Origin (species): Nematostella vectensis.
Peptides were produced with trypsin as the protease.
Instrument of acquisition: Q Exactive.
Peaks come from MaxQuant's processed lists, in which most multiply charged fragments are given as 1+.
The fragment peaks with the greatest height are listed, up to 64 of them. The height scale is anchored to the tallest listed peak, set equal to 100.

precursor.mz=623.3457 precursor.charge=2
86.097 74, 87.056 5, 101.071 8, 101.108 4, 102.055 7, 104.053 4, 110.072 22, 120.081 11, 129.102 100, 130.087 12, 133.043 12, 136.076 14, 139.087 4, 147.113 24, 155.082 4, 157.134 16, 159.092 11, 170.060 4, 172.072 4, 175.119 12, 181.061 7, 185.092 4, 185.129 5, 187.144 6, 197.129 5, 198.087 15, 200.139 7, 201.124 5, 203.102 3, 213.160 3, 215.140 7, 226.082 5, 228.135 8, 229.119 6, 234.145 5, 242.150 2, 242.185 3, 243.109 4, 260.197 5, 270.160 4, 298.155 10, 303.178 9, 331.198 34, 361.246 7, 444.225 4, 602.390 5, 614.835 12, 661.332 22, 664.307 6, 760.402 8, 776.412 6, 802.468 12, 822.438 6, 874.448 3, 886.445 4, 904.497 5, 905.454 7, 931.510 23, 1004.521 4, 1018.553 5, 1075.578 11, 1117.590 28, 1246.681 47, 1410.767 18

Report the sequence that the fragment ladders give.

For precursor m/z 623.3457 and charge 2+: neutral mass 1244.677 Da.

Start at 19.018 (water plus a proton) and follow the y series from the C-terminus:
y1 147.113: +128.095 = K
y2 260.197: +113.084 = L/I
y3 361.246: +101.049 = T
y5 602.390: +241.144 = a gap that could be L/I + Q
y7 802.468: +200.078 = a gap that could be A + E
y8 931.510: +129.042 = E
y9 1117.590: +186.080 = W
Going from the last y ion to the whole peptide (MH+): 128.09 = K

These singly charged ions give only part of the sequence: KWE<200.078><241.144>TLK. L stands for leucine or isoleucine, which have the same mass.

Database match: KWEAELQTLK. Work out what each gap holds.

200.078 = AE (calculated 200.080)
241.144 = LQ (calculated 241.143)
Total: 1244.676 Da calculated, 1244.677 Da from the precursor.

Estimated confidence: very strong
Fragment assignments:
y1	147.113
y2	260.197
y3	361.246
y5	602.390
y7	802.468
y8	931.510
y9	1117.590
b3	444.225
y1-18	129.102
y1-17	130.087
y2-18	242.185
b2-17	298.155
a1	101.108
precursor-17^2	614.835
immonium L/I	86.097
immonium Q	101.071
immonium E	102.055
immonium W	159.092